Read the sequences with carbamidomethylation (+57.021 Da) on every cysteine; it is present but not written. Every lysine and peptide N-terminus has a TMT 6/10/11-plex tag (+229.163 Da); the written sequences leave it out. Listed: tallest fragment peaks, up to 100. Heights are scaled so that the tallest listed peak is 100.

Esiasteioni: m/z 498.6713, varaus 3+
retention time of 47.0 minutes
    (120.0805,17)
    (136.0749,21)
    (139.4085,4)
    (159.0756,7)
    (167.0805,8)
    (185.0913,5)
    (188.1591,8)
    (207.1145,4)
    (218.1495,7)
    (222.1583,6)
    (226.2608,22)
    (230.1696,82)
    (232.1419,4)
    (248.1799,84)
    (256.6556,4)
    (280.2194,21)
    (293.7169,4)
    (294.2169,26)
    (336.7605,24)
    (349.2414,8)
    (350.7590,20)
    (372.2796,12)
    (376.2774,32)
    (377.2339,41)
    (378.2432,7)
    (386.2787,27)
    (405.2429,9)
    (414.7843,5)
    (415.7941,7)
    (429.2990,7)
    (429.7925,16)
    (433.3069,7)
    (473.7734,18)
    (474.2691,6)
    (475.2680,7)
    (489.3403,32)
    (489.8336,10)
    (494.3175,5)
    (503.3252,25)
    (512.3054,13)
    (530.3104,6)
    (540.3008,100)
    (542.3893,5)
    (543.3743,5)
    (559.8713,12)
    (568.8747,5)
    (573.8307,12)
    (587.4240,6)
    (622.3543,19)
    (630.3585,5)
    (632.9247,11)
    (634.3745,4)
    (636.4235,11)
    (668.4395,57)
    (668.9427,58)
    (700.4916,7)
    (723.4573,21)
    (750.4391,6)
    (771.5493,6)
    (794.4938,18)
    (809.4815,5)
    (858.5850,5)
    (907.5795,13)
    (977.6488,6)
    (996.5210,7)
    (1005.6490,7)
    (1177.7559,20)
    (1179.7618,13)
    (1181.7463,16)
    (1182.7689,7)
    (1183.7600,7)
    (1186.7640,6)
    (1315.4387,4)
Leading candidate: KLASFLK 99%
Modified residues: only the fixed ones
Calculated mass: 1492.9950 Da
Mass error: -1.9 ppm
Share of listed intensity explained: 31%
Observed mass: 1492.992 Da
Residues the ladder does not order: none
Ion assignments: 120.08 is imm F, 230.17 is cleaved tag, 294.22 is b1++, 350.76 is b2++, 376.28 is y1, 386.28 is b3++, 429.79 is b4++, 494.32 is b5-H2O++, 503.33 is b5++, 559.87 is b6++, 587.42 is b1, 636.42 is y3, 723.46 is y4, 771.55 is b3, 794.49 is y5, 858.59 is b4, 907.58 is y6, 977.65 is a5, 1005.65 is b5

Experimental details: Organism of origin: Homo sapiens. Sample details: strain: SaOS-2; material: osteosarcoma cells; tmt mix: MST4 overexpression and empty vector control, three replicates each. Digestion of the proteins employed trypsin. Instrument: Orbitrap Fusion (fragmentation by HCD).